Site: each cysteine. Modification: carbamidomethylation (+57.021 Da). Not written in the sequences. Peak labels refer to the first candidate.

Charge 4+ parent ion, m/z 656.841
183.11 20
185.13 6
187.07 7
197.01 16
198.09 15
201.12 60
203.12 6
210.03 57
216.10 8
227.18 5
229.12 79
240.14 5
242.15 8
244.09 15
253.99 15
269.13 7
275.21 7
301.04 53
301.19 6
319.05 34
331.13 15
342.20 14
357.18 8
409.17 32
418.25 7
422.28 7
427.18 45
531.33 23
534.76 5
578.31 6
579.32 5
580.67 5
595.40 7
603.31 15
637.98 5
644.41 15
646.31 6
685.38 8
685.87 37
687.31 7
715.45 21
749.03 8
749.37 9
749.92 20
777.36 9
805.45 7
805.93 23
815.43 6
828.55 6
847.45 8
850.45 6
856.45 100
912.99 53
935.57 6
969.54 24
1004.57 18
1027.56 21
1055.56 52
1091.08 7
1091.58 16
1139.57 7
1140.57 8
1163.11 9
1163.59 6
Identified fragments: y14++ = 856.45; b2 = 229.12; a2 = 201.12; y15++ = 912.99; y18++ = 1055.56; y16++ = 969.54; y13++ = 805.93; y19++ 13C = 1091.58; internal AGS-H2O = 198.09; internal DAGS = 331.13; internal DAG = 244.09; internal DLI = 342.20; y21++ = 1163.11; internal AGS = 216.10; b4 = 357.18; y14-H2O++ = 847.45; y2 = 275.21; y19++ = 1091.08; y3 = 422.28; y8 = 935.57
Proposed peptide: LDAGSAGDLITCRPFDASLELFKK, high, 99%
Calculated monoisotopic mass: 2623.3316 Da; Backbone bonds with an ion: 12 of 23; Residues whose order the peaks leave open: L1-D2, G7-D8, C12-D16, A17-L21

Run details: Proteolysis: trypsin. MS used: Q Exactive.